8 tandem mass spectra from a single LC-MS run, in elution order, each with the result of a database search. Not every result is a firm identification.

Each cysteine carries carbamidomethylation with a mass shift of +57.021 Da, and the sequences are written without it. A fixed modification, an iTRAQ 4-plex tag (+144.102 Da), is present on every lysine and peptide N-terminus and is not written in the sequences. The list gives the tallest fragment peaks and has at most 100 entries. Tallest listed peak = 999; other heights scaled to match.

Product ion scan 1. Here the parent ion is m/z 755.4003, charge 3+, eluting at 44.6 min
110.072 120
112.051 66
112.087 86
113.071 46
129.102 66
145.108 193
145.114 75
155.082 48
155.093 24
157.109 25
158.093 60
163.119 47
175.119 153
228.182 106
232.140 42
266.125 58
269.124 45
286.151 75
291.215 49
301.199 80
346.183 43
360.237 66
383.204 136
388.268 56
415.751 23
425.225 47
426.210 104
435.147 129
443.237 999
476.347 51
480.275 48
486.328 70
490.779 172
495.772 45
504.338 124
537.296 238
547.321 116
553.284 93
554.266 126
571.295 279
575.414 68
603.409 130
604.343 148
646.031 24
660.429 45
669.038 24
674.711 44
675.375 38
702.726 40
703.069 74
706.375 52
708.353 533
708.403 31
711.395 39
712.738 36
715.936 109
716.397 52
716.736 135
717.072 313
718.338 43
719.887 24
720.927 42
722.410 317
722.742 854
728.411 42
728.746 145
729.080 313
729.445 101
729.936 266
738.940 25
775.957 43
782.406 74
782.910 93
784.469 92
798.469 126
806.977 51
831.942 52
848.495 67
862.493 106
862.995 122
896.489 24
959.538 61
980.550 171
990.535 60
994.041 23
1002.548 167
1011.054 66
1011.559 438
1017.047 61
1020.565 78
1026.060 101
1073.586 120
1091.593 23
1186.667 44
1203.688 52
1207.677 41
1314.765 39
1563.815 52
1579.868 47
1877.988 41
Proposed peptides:
- SKVGS(ph)TENIKHQPGGGR: moderate
- SKVGST(ph)ENIKHQPGGGR: very low
The peaks do not settle the modification site.
From protein: Microtubule-associated protein 4 (Map4, P27546) | Residues: 910-926
Ion assignments (first sequence):
175.119 → y1
346.183 → y4
443.237 → y5
571.295 → y6
286.151 → y6++
708.353 → y7
980.550 → y8
490.779 → y8++
547.321 → y9++
1207.677 → y10
604.343 → y10++
232.140 → b1
504.338 → b2
603.409 → b3
660.429 → b4
157.109 → y1-H2O
158.093 → y1-NH3
426.210 → y5-NH3
554.266 → y6-NH3
1563.815 → y14-H3PO4
782.406 → y14-H3PO4++
831.942 → y15-H3PO4++
486.328 → b2-H2O
729.445 → b5-H3PO4
415.751 → b6-H3PO4++
959.538 → b7-H3PO4
480.275 → b7-H3PO4++
1073.586 → b8-H3PO4
537.296 → b8-H3PO4++
1186.667 → b9-H3PO4
729.936 → b10-H3PO4++
798.469 → b11-H3PO4++
862.493 → b12-H3PO4++
476.347 → a2
575.414 → a3
722.742 → precursor-H3PO4+++
155.082 → internal-PG
266.125 → internal-HQ
269.124 → internal-PGGG
110.072 → immonium H
112.087 → immonium R-NH3
145.108 → whole tag
782.910 → y14-H3PO4++ isotope
862.995 → b12-H3PO4++ isotope

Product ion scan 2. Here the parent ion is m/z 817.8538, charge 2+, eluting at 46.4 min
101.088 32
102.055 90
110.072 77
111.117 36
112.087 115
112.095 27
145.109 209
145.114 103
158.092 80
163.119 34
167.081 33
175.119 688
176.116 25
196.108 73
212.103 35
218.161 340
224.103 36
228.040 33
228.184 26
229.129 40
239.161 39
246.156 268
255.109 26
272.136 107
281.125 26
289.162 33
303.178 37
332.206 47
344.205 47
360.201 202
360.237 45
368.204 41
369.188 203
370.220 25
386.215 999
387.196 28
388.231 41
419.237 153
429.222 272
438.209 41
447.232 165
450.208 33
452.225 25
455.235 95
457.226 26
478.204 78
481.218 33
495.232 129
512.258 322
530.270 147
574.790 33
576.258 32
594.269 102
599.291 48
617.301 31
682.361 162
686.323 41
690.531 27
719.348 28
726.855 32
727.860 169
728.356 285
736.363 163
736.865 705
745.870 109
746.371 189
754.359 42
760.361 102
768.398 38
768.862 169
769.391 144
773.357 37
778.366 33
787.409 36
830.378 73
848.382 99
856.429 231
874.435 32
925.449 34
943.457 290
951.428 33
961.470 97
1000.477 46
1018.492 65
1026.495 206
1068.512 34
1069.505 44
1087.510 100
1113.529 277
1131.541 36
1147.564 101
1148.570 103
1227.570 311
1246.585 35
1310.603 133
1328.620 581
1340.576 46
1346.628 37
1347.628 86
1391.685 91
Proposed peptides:
- TNSM(ox)SSSGLGS(ph)PNR: very high
Modifications: oxidation on M4 and phosphorylation on S11 | Elemental formula: C57[13C]3H104N20[15N]O28PS | Error: +2.5 ppm | Matched intensity: 50% | From protein: CCR4-NOT transcription complex subunit 2 (Cnot2, Q8C5L3) | Residues: 155-168 | Residues whose order the peaks leave open: S5-S11
Ion assignments:
175.119 → y1
289.162 → y2
386.215 → y3
246.156 → b1
360.201 → b2
447.232 → b3
594.269 → b4
158.092 → y1-NH3
272.136 → y2-NH3
368.204 → y3-H2O
369.188 → y3-NH3
455.235 → y4-H3PO4
512.258 → y5-H3PO4
682.361 → y7-H3PO4
769.391 → y8-H3PO4
856.429 → y9-H3PO4
943.457 → y10-H3PO4
429.222 → b3-H2O
530.270 → b4-CH4SO
576.258 → b4-H2O
617.301 → b5-CH4SO
848.382 → b8-CH4SO
961.470 → b9-CH4SO
1018.492 → b10-CH4SO
218.161 → a1
332.206 → a2
419.237 → a3
768.862 → precursor-H3PO4++
212.103 → internal-PN
112.087 → immonium R-NH3
145.109 → whole tag

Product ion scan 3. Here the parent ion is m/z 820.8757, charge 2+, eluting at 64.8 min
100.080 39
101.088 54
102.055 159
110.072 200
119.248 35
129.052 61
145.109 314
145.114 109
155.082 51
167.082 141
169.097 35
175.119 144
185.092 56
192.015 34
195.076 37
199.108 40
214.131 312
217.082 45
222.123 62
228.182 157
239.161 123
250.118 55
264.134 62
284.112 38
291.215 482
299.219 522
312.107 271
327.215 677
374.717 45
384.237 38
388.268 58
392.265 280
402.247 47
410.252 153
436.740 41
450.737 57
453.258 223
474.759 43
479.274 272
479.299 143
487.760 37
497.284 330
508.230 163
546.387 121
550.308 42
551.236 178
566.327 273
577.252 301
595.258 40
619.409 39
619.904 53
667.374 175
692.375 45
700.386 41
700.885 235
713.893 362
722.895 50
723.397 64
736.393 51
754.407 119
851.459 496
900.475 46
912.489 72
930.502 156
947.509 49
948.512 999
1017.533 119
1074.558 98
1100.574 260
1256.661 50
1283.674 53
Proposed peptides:
- S(ph)ITS(ph)PPSTSSTK: high
- S(ph)IT(ph)SPPSTSSTK: very low
The peaks do not settle the modification site.
Modifications: phosphorylation on S1 and phosphorylation on S4 | Elemental formula: C57[13C]6H111N15[15N]2O29P2 | Error: +1.1 ppm | Matched intensity: 46% | From protein: Nuclear factor 1 X-type (Nfix, P70257) | Residues: 265-276 | Residues whose order the peaks leave open: I2-S4
Ion assignments (first sequence):
291.215 → y1
392.265 → y2
479.299 → y3
566.327 → y4
667.374 → y5
754.407 → y6
851.459 → y7
948.512 → y8
474.759 → y8++
312.107 → b1
736.393 → y6-H2O
930.502 → y8-H2O
1017.533 → y9-H3PO4
327.215 → b2-H3PO4
508.230 → b3-H2O
595.258 → b4-H3PO4
284.112 → a1
167.082 → internal-PS-H2O
185.092 → internal-PS
145.109 → whole tag

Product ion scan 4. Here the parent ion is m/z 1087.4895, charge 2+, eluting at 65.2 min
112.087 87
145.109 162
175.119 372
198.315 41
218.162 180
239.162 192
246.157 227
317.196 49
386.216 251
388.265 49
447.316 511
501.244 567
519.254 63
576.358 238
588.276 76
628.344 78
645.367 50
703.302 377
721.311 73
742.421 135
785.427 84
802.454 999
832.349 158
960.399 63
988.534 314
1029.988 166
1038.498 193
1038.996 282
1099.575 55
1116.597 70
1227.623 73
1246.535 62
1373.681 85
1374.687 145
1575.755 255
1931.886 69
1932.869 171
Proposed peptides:
- TAS(ph)DSDEQQWPEEKR: high
- TASDS(ph)DEQQWPEEKR: very low
The peaks do not settle the modification site.
Modifications: phosphorylation on S3 | Elemental formula: C82[13C]6H137N24[15N]2O36P | Error: +3.5 ppm | Matched intensity: 83% | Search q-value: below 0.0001 | From protein: Sister chromatid cohesion protein PDS5 homolog B (Pds5b, Q4VA53) | Residues: 1253-1267 | Residues whose order the peaks leave open: S3-D4, S5-D6, E7-Q8, P11-E12
Ion assignments (first sequence):
175.119 → y1
447.316 → y2
576.358 → y3
802.454 → y5
988.534 → y6
1116.597 → y7
1373.681 → y9
1575.755 → y11
246.157 → b1
317.196 → b2
785.427 → y5-NH3
1099.575 → y7-NH3
1227.623 → y8-NH3
386.216 → b3-H3PO4
501.244 → b4-H3PO4
588.276 → b5-H3PO4
703.302 → b6-H3PO4
832.349 → b7-H3PO4
960.399 → b8-H3PO4
218.162 → a1
1038.498 → precursor-H3PO4++
628.344 → internal-PEEK
112.087 → immonium R-NH3
145.109 → whole tag
1038.996 → precursor-H3PO4++ isotope

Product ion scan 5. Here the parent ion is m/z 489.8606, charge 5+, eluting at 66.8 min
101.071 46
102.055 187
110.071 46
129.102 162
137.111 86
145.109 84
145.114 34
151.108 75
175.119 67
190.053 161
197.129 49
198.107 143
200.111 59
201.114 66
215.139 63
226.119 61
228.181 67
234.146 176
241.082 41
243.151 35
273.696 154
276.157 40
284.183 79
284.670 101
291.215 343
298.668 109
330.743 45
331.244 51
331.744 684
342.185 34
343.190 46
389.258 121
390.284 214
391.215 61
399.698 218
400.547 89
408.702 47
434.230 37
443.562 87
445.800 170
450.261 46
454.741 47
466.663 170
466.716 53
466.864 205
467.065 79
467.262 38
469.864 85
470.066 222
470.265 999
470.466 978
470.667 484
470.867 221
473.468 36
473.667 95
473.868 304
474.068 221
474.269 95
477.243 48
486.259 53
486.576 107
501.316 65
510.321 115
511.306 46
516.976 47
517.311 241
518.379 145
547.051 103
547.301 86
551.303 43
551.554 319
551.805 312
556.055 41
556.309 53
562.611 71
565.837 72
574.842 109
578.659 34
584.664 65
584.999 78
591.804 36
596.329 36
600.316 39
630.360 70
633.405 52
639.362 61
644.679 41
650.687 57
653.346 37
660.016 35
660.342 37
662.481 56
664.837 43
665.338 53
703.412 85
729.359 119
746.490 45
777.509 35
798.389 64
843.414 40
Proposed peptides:
- RPS(ph)ESDKEEELDKVK: high
- RPSES(ph)DKEEELDKVK: very low
The peaks do not settle the modification site.
Modifications: phosphorylation on S3 | Elemental formula: C90[13C]12H174N25[15N]4O37P | Error: +0.8 ppm | Matched intensity: 54% | From protein: A-kinase anchor protein 12 (Akap12, Q9WTQ5) | Residues: 611-625 | Residues whose order the peaks leave open: P2-E4, S5-D6
Ion assignments (first sequence):
291.215 → y1
390.284 → y2
662.481 → y3
331.744 → y3++
777.509 → y4
389.258 → y4++
445.800 → y5++
510.321 → y6++
574.842 → y7++
639.362 → y8++
517.311 → y9+++
584.664 → y11+++
151.108 → b1++
501.316 → y6-H2O++
565.837 → y7-H2O++
630.360 → y8-H2O++
234.146 → b3-H3PO4++
596.329 → b4-H3PO4
298.668 → b4-H3PO4++
342.185 → b5-H3PO4++
798.389 → b6-H3PO4
399.698 → b6-H3PO4++
600.316 → b8-H3PO4++
664.837 → b9-H3PO4++
729.359 → b10-H3PO4++
843.414 → b12-H3PO4++
470.265 → precursor-H3PO4^5
486.259 → precursor-H2O^5
102.055 → immonium E
145.109 → whole tag
470.466 → precursor-H3PO4^5 isotope
470.667 → precursor-H3PO4^5 2nd isotope
470.867 → precursor-H3PO4^5 3rd isotope
584.999 → y11+++ isotope
665.338 → b9-H3PO4++ isotope

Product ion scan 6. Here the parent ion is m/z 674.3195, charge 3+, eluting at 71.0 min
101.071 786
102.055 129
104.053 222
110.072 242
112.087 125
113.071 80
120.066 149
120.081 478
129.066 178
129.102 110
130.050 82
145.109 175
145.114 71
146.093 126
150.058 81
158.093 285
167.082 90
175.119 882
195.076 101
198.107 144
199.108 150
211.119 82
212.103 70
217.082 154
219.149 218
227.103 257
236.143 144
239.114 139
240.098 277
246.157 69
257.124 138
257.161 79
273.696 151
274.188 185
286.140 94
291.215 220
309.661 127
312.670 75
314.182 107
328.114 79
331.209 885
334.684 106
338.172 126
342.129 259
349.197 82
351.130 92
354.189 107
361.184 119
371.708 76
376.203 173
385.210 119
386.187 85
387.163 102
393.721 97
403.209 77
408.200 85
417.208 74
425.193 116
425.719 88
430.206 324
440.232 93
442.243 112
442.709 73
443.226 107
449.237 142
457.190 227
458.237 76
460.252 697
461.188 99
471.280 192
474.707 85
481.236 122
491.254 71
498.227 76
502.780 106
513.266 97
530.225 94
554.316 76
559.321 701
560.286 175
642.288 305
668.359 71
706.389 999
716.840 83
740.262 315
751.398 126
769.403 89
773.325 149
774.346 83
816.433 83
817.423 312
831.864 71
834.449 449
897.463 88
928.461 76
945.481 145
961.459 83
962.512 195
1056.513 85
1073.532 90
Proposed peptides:
- RTS(ph)M(ox)GGTQQQFVEGVR: moderate
- RT(ph)SM(ox)GGTQQQFVEGVR: very low
The peaks do not settle the modification site.
From protein: Catenin beta-1 (Ctnnb1, Q02248) | Residues: 550-565
Ion assignments (first sequence):
175.119 → y1
274.188 → y2
331.209 → y3
460.252 → y4
559.321 → y5
706.389 → y6
834.449 → y7
962.512 → y8
387.163 → b5++
530.225 → b8++
158.093 → y1-NH3
257.161 → y2-NH3
314.182 → y3-NH3
442.243 → y4-H2O
443.226 → y4-NH3
816.433 → y7-H2O
817.423 → y7-NH3
945.481 → y8-NH3
1073.532 → y9-NH3
471.280 → b3-H3PO4
236.143 → b3-H3PO4++
309.661 → b4-H3PO4++
338.172 → b5-H3PO4++
417.208 → b7-H3PO4++
457.190 → b7-H2O++
961.459 → b8-H3PO4
481.236 → b8-H3PO4++
257.124 → internal-QQ
286.140 → internal-VEG
385.210 → internal-VEGV
101.071 → immonium Q
102.055 → immonium E
104.053 → immonium M
112.087 → immonium R-NH3
120.081 → immonium F
145.109 → whole tag

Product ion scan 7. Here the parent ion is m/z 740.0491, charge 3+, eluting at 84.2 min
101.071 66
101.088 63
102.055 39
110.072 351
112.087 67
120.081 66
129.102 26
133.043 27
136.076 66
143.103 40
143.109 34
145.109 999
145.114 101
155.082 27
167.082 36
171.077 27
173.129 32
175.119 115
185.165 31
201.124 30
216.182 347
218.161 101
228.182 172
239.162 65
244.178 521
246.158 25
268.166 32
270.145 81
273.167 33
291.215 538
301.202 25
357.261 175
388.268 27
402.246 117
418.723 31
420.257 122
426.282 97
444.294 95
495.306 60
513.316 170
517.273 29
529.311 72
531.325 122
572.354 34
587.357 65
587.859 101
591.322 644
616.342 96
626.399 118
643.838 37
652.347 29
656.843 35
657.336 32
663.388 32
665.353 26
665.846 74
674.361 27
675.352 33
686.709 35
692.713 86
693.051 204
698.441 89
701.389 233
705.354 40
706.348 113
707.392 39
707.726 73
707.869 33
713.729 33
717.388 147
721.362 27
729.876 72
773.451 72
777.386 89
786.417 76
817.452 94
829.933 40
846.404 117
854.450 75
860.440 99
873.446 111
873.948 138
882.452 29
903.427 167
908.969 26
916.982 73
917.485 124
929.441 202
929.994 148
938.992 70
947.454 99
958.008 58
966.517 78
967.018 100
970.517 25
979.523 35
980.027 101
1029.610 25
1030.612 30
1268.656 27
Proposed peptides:
- VISSIEQKTS(ph)ADGNEK: high
- VISSIEQKT(ph)SADGNEK: very low
The peaks do not settle the modification site.
Modifications: phosphorylation on S10 | Elemental formula: C82[13C]9H157N23[15N]3O35P | Error: -0.0 ppm | Matched intensity: 49% | From protein: 14-3-3 protein gamma (Ywhag, P61982) | Residues: 62-77 | Residues whose order the peaks leave open: I5-E6, Q7-K8, T9-S10, G13-N14
Ion assignments (first sequence):
291.215 → y1
420.257 → y2
591.322 → y4
706.348 → y5
777.386 → y6
244.178 → b1
357.261 → b2
444.294 → b3
531.325 → b4
773.451 → b6
587.357 → b8++
402.246 → y2-H2O
517.273 → y3-NH3
846.404 → y7-H3PO4
947.454 → y8-H3PO4
674.361 → y10-H3PO4++
882.452 → y14-H3PO4++
938.992 → y15-H3PO4++
426.282 → b3-H2O
513.316 → b4-H2O
626.399 → b5-H2O
216.182 → a1
707.392 → precursor-H3PO4+++
101.071 → immonium Q
102.055 → immonium E
145.109 → whole tag
707.726 → precursor-H3PO4+++ isotope

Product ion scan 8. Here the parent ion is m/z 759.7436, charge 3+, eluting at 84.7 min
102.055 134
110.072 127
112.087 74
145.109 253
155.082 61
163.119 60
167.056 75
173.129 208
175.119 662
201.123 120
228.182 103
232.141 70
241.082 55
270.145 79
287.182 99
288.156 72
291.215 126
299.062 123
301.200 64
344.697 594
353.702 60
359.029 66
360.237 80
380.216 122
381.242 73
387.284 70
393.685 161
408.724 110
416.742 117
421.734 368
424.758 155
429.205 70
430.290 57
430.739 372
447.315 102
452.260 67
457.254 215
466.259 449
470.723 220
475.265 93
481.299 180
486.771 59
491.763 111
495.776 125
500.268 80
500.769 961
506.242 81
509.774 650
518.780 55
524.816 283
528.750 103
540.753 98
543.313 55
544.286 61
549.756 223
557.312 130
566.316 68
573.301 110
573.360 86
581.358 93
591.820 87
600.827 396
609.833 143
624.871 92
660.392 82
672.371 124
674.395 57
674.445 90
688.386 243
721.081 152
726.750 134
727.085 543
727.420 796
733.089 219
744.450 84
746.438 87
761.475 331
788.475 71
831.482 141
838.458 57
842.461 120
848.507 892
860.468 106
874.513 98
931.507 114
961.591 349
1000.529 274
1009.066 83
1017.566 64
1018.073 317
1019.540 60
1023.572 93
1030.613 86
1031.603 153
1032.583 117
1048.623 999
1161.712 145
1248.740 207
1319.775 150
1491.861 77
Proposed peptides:
- SKS(ph)DATASISLSSNLKR: moderate
- S(ph)KSDATASISLSSNLKR: very low
The peaks do not settle the modification site.
From protein: Phosphatidylinositol 4-kinase beta (Pi4kb, Q8BKC8) | Residues: 275-291
Ion assignments (first sequence):
175.119 → y1
447.315 → y2
674.445 → y4
761.475 → y5
381.242 → y5++
848.507 → y6
424.758 → y6++
961.591 → y7
481.299 → y7++
1048.623 → y8
524.816 → y8++
1161.712 → y9
581.358 → y9++
1248.740 → y10
624.871 → y10++
1319.775 → y11
660.392 → y11++
1491.861 → y13
746.438 → y13++
232.141 → b1
393.685 → b4++
429.205 → b5++
430.290 → y2-NH3
744.450 → y5-NH3
831.482 → y6-NH3
1030.613 → y8-H2O
1031.603 → y8-NH3
838.458 → y15-H3PO4++
573.360 → b3-H3PO4
287.182 → b3-H3PO4++
688.386 → b4-H3PO4
344.697 → b4-H3PO4++
380.216 → b5-H3PO4++
860.468 → b6-H3PO4
430.739 → b6-H3PO4++
470.723 → b6-H2O++
931.507 → b7-H3PO4
466.259 → b7-H3PO4++
506.242 → b7-H2O++
509.774 → b8-H3PO4++
549.756 → b8-H2O++
566.316 → b9-H3PO4++
609.833 → b10-H3PO4++
727.085 → precursor-H3PO4+++
173.129 → internal-SI-CO
201.123 → internal-SI
270.145 → internal-SIS-H2O
288.156 → internal-SIS
112.087 → immonium R-NH3
145.109 → whole tag
727.420 → precursor-H3PO4+++ isotope

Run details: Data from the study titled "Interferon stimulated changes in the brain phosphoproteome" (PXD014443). Source organism: Mus musculus. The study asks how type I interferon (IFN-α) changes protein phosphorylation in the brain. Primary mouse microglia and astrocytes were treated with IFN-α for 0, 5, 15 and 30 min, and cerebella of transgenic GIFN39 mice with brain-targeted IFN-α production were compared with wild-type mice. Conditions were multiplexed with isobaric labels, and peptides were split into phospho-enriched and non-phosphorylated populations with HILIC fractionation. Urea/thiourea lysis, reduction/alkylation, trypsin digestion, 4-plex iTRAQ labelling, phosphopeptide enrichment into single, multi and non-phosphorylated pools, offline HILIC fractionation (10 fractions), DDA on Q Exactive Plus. Sample conditions: material: primary astrocytes; extract: singly phosphorylated peptides; fraction: 2. Proteolytic enzyme: trypsin.